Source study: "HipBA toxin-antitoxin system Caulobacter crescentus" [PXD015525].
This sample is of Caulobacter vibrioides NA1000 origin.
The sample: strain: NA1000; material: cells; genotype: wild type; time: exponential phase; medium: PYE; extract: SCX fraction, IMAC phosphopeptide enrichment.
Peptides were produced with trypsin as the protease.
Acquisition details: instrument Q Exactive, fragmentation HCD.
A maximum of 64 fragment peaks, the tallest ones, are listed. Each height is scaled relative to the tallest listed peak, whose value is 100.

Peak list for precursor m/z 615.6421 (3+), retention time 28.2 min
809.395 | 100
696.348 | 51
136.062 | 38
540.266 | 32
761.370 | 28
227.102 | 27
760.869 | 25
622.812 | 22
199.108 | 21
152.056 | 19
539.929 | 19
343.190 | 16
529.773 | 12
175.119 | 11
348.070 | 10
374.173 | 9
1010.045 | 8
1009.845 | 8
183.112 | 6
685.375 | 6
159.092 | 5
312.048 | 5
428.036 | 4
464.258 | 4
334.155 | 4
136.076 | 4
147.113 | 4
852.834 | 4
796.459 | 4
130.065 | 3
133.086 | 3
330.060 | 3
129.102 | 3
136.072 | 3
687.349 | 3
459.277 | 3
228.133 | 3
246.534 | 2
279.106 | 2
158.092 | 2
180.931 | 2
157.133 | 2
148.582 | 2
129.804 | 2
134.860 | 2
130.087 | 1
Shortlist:
#1 AGVPEFWMIEPEQRR (confidence 0.99)
Chemical formula: C83H125N23O23S
Theoretical neutral mass: 1843.9039 Da
Precursor error: +0.3 ppm
Matched intensity: 73%
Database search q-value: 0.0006
Source protein: PD-(D/E)xK nuclease protein (CCNA_03008, A0A0H3CAI3)
Organism: Caulobacter vibrioides
Observed mass: 1843.904 Da
Ion assignments:
809.395 | 100 (y12(2+))
696.348 | 51 (y10(2+))
136.062 | 38 (?)
540.266 | 32 (y12(3+) iso1)
761.370 | 28 (y11(2+) iso1)
227.102 | 27 (PE internal)
760.869 | 25 (y11(2+))
622.812 | 22 (y9(2+))
199.108 | 21 (PE-CO internal)
152.056 | 19 (?)
539.929 | 19 (y12(3+))
343.190 | 16 (y5(2+))
529.773 | 12 (y8(2+))
175.119 | 11 (y1)
348.070 | 10 (?)
374.173 | 9 (PEF internal)
1010.045 | 8 (?)
1009.845 | 8 (?)
183.112 | 6 (?)
685.375 | 6 (y5)
159.092 | 5 (imm(W))
312.048 | 5 (?)
428.036 | 4 (?)
464.258 | 4 (y7(2+))
334.155 | 4 (FW internal)
136.076 | 4 (?)
147.113 | 4 (?)
852.834 | 4 (?)
796.459 | 4 (?)
130.065 | 3 (?)
133.086 | 3 (?)
330.060 | 3 (?)
129.102 | 3 (?)
136.072 | 3 (?)
687.349 | 3 (y10-H2O(2+))
459.277 | 3 (y3)
228.133 | 3 (b3)
246.534 | 2 (?)
279.106 | 2 (?)
158.092 | 2 (y1-NH3)
180.931 | 2 (?)
157.133 | 2 (?)
148.582 | 2 (?)
129.804 | 2 (?)
134.860 | 2 (?)
130.087 | 1 (?)